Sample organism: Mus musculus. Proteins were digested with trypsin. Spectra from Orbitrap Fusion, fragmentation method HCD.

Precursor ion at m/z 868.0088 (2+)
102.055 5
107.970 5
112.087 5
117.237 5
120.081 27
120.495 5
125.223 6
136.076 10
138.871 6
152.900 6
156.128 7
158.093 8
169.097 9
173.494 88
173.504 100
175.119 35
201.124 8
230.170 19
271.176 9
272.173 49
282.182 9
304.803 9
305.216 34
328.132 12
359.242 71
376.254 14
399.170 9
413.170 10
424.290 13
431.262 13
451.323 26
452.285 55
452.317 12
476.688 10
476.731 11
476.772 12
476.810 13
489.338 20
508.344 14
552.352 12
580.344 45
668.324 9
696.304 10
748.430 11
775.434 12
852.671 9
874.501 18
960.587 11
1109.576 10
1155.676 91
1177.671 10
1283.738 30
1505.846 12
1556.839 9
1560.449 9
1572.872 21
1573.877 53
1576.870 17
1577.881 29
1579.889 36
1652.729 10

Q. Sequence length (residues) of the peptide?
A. 13 residues.

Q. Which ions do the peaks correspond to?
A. y1 +R at 175.12, y3 +AL at 359.24, y7 at 775.43, y8 +V at 874.50, y11 +PAL at 1155.68, y12 +Q at 1283.74, b1 +[TMTpro]-F at 452.29, b2 +Q at 580.34, b4 +PA at 748.43, b6 +LV at 960.59, y1-17 at 158.09, y2-17 at 271.18, a1 at 424.29, a2 at 552.35, internal-PAL at 282.18, Imm-R-17 at 112.09, Imm-F at 120.08, whole tag at 305.22

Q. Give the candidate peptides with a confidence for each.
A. [TMTpro]-FQPALVTTVDALR - high, 99%

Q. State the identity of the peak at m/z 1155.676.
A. The peak at m/z 1155.676 belongs to y11, i.e. the last 11 residues (PALVTTVDALR), charge 1+.

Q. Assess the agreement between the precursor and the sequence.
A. Compared with the calculated m/z (868.0073), the error amounts to +1.7 ppm.

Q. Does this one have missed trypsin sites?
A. Missed cleavages: none.

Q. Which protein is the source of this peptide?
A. Ubiquitin carboxyl-terminal hydrolase 24 (Usp24, B1AY13), residues 372 to 384.